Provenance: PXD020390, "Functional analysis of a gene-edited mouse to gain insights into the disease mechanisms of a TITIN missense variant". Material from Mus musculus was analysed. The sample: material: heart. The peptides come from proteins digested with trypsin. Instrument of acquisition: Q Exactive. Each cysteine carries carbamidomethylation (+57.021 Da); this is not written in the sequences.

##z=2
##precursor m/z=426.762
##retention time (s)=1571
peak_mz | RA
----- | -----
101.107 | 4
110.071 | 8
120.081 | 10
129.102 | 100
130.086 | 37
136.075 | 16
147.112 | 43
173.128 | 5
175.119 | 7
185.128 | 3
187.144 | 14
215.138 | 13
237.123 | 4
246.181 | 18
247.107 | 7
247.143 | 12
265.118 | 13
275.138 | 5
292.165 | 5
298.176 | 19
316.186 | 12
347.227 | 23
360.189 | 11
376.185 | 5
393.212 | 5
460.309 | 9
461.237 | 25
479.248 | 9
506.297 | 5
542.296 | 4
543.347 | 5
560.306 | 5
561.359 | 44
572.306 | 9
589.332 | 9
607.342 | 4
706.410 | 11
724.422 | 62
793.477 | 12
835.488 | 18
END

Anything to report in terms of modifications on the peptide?
No, there is none to report.

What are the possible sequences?
1. KYTLTVK (99%)

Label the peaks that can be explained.
147.112 -> y1, 246.181 -> y2, 347.227 -> y3, 460.309 -> y4, 561.359 -> y5, 724.422 -> y6, 292.165 -> b2, 393.212 -> b3, 506.297 -> b4, 607.342 -> b5, 706.410 -> b6, 129.102 -> y1-H2O, 130.086 -> y1-NH3, 543.347 -> y5-H2O, 275.138 -> b2-NH3, 376.185 -> b3-NH3, 589.332 -> b5-H2O, 101.107 -> a1, 187.144 -> int(TL-CO), 215.138 -> int(TL), 237.123 -> int(YT-CO), 247.107 -> int(YT-H2O), 265.118 -> int(YT), 298.176 -> int(TLT-H2O), 316.186 -> int(TLT), 479.248 -> int(YTLT), 136.075 -> imm(Y)

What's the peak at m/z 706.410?
The identity of the m/z 706.410 peak is b6: the first 6 residues (KYTLTV), charge 1+.

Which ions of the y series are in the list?
y1, y2, y3, y4, y5 and y6.

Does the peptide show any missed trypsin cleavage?
1 altogether: after K1.

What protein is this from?
Titin (Ttn, A2ASS6), residues 30906 to 30912 (other genes whose proteins hold it: 1).